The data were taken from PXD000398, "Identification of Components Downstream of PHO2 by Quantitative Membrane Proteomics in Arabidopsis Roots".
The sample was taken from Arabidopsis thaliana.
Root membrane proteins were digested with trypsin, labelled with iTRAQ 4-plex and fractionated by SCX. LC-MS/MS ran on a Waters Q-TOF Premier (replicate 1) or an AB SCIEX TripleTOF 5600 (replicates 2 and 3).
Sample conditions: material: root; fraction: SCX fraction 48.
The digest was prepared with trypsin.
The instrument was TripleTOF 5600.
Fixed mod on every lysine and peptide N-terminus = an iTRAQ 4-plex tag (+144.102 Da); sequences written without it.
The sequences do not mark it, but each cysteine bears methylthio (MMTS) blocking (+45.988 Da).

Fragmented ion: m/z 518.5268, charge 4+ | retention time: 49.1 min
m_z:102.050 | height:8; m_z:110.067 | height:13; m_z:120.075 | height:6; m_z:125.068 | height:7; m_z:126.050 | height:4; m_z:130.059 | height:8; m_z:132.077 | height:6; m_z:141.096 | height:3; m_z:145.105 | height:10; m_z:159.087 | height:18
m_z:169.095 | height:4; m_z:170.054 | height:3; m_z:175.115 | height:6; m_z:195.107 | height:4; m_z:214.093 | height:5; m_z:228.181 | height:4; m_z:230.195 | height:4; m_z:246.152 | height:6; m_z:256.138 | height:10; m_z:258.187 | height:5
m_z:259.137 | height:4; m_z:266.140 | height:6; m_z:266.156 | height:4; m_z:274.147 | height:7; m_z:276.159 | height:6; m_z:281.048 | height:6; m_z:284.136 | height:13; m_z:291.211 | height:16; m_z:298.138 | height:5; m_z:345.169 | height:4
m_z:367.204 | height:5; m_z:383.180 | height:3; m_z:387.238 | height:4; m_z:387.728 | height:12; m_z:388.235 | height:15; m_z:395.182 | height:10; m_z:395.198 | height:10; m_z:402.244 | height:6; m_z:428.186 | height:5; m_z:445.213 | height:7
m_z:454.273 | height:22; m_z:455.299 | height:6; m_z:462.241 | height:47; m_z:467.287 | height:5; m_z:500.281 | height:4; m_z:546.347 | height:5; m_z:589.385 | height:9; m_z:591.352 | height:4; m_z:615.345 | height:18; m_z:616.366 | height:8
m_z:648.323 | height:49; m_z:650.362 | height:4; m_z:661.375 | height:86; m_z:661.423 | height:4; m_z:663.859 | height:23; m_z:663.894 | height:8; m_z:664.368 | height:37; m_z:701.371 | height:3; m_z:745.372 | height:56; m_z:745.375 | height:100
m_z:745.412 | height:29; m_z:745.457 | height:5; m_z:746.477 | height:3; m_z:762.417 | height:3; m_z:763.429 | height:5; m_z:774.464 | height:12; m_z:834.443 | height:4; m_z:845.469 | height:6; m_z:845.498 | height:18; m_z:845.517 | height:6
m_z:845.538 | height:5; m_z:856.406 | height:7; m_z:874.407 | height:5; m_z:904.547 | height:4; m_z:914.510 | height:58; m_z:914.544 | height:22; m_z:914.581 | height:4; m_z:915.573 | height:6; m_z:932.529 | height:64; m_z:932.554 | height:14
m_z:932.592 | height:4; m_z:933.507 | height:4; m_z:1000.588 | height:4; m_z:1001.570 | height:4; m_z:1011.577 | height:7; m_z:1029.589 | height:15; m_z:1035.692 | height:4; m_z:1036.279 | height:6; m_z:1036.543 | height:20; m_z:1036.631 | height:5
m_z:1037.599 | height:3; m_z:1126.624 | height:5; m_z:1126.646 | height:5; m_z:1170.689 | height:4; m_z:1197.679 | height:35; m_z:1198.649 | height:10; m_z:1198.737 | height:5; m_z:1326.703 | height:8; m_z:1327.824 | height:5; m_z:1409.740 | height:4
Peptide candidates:
  EKDLASPPAEPWWTR [99%]
Modified residues: only the fixed ones | Mass error: +0.1 ppm | Intensity explained: 50% | Bond coverage: 13 of 14 | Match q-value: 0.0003 | Precursor neutral mass: 2070.078 Da
Assignments: y5 745.38, b3 661.38, b6 932.53, b6-H2O 914.51, y4 648.32, y3 462.24, b9 1197.68, b10 2+ 663.86, b5 845.50, b7 1029.59, int. PW 284.14, b4 774.46, b4 2+ 387.73, b10 1326.70, y3-NH3 445.21, b7-H2O 1011.58, b1 274.15, y6-H2O 856.41, y1 175.12, a1 246.15, int. PAE 298.14, y6 874.41, b2 546.35, b8 1126.62, y2-NH3 259.14, int. PA 169.10